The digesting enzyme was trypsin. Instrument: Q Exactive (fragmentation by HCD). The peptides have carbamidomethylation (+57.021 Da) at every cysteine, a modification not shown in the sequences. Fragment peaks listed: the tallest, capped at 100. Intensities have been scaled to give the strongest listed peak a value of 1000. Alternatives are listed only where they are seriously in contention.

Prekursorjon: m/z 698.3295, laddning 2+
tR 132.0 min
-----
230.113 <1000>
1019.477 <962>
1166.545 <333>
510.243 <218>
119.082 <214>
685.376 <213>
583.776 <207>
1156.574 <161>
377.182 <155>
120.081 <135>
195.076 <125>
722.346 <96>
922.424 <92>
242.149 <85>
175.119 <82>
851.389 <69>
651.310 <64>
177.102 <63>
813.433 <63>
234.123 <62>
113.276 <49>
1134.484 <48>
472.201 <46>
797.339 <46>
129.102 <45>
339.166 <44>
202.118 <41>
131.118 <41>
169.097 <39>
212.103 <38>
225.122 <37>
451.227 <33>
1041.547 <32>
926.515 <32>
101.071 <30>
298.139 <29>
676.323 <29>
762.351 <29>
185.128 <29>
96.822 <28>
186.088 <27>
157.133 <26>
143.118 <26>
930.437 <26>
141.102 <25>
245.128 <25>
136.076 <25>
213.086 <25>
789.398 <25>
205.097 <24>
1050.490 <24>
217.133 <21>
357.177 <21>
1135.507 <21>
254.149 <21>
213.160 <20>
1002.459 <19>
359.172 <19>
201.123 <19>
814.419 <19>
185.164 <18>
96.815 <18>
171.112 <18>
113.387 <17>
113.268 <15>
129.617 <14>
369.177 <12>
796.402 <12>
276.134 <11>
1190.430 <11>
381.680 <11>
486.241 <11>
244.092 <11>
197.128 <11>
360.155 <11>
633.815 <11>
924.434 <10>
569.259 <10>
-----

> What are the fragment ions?
175.12 is y1 +R; 451.23 is y3 +FE; 651.31 is y5 +AE; 722.35 is y6 +A; 851.39 is y7 +E; 922.42 is y8 +A; 1019.48 is y9 +P; 510.24 is y9++; 1166.55 is y10 +F; 583.78 is y10++; 230.11 is b2 +TQ; 377.18 is b3 +F; 1002.46 is y9-NH3; 212.10 is b2-H2O; 213.09 is b2-NH3; 359.17 is b3-H2O; 360.16 is b3-NH3; 202.12 is a2; 141.10 is internal PA-CO; 169.10 is internal PA; 217.13 is internal FP-CO; 245.13 is internal FP; 276.13 is internal QF; 298.14 is internal PAE; 369.18 is internal PAEA; 569.26 is internal PAEAAE; 101.07 is imm. Q; 120.08 is imm. F

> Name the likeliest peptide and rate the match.
  TQFPAEAAEFER	99%

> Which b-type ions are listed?
b2 and b3.

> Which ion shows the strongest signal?
mz=230.113; ion=b2; description=the first 2 residues (TQ), charge 1+